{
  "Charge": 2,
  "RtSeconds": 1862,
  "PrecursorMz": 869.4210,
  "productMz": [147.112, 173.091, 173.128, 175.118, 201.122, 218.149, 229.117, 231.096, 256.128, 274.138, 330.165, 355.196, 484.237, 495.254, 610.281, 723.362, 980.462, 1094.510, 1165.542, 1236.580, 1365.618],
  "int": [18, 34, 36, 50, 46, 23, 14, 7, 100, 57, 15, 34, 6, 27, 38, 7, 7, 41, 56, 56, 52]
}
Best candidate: TATVEAANEQLDNYAK - 99%
PTMs: none | Chemical formula: C73H116N20O29 | Monoisotopic mass: 1736.8217 Da | Error: +3.3 ppm | Stretches of unproven order: T1-A2, E9-Q10, N13-Y14
Peak identities:
147.112 → y1
173.091 → b2
201.122 → y2-NH3
218.149 → y2
229.117 → int(VE)
256.128 → b3-H2O
274.138 → b3
330.165 → int(TVE)
355.196 → b4-H2O
484.237 → b5-H2O
495.254 → y4
610.281 → y5
723.362 → y6
980.462 → y8
1094.510 → y9
1165.542 → y10
1236.580 → y11
1365.618 → y12

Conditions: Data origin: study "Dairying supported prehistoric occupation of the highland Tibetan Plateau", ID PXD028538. Calculus demineralized in EDTA, SP3 protocol (GuHCl, TCEP, CAA, magnetic beads), trypsin digestion, C18 StageTip desalting; nanoACQUITY C18 HSS T3 nanoLC, Q Exactive DDA top-12 HCD, positive mode. The proteins had been digested by trypsin. Instrument for these spectra: Q Exactive.